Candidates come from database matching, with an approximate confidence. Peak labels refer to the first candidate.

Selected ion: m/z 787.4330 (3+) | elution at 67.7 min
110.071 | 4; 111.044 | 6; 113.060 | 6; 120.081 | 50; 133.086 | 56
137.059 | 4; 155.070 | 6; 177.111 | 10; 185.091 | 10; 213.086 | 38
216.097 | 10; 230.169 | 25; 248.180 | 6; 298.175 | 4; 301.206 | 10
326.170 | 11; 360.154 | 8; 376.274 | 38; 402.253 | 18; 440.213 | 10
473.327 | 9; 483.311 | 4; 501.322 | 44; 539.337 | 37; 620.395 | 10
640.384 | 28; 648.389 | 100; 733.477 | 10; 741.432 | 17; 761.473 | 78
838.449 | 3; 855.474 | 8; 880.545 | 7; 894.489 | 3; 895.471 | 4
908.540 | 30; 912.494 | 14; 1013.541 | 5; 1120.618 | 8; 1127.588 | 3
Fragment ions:
- 376.274: y1
- 539.337: y2
- 640.384: y3
- 741.432: y4
- 855.474: y5
- 912.494: y6
- 1013.541: y7
- 1127.588: y8
- 301.206: b1
- 402.253: b2
- 501.322: b3
- 648.389: b4
- 761.473: b5
- 908.540: b6
- 1120.618: b8
- 838.449: y5-NH3
- 894.489: y6-H2O
- 895.471: y6-NH3
- 483.311: b3-H2O
- 473.327: a3
- 620.395: a4
- 733.477: a5
- 880.545: a6
- 185.091: int PD-CO
- 213.086: int PD
- 216.097: int NT
- 326.170: int PDL
- 360.154: int FPD
- 440.213: int PDLN
- 120.081: F immonium
- 230.169: cleaved tag
Possible peptides:
- [TMT6plex]-ATVFIFPDLNTGNTTYK[TMT6plex] (0.99)
Modified residues: a TMT 6/10/11-plex tag on the N-terminus and a TMT 6/10/11-plex tag on K17
Theoretical neutral mass: 2359.2829 Da
Precursor mass error: -2.4 ppm
Bond coverage: 15 of 16
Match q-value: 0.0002

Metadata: Digest: trypsin.